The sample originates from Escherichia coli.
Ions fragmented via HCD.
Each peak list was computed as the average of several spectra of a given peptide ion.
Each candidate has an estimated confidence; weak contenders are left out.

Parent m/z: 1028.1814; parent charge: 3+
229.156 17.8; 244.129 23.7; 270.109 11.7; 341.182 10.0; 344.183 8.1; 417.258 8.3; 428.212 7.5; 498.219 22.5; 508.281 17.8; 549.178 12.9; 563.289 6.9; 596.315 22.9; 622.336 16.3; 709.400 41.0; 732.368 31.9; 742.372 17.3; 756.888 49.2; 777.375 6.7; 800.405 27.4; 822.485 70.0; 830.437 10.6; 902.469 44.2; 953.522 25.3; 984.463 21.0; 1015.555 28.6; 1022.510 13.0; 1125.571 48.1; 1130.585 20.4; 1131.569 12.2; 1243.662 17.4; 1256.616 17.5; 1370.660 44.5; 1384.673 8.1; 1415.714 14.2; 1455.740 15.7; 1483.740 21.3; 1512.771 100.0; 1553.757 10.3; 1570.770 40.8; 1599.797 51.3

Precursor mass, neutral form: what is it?
The m/z less the proton mass (1.00728), all multiplied by 3, is 3081.522 Da.

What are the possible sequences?
RENPVLIMGDMNISPGDLDIGIGEENRK
Conf.: almost certain

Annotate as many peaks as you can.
{"270.109": "PGD internal", "417.258": "y3", "498.219": "PGDLD internal", "508.281": "y9++", "563.289": "b10++", "596.315": "b5", "622.336": "y11++", "709.400": "b6", "732.368": "y6", "742.372": "b13++", "756.888": "y14++", "777.375": "b14-NH3++", "800.405": "y15++", "822.485": "b7", "902.469": "y8", "953.522": "b8", "1015.555": "y9", "1022.510": "precursor-NH3+++", "1125.571": "b10", "1130.585": "y10", "1243.662": "y11", "1256.616": "b11", "1370.660": "b12", "1415.714": "y13", "1455.740": "a13", "1483.740": "b13", "1512.771": "y14", "1553.757": "b14-NH3", "1570.770": "b14", "1599.797": "y15"}

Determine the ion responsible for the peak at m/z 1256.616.
m/z 1256.616, ion b11, the first 11 residues (RENPVLIMGDM), charge 1+.

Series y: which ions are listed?
y3, y6, y8, y9, y10, y11, y13, y14 and y15.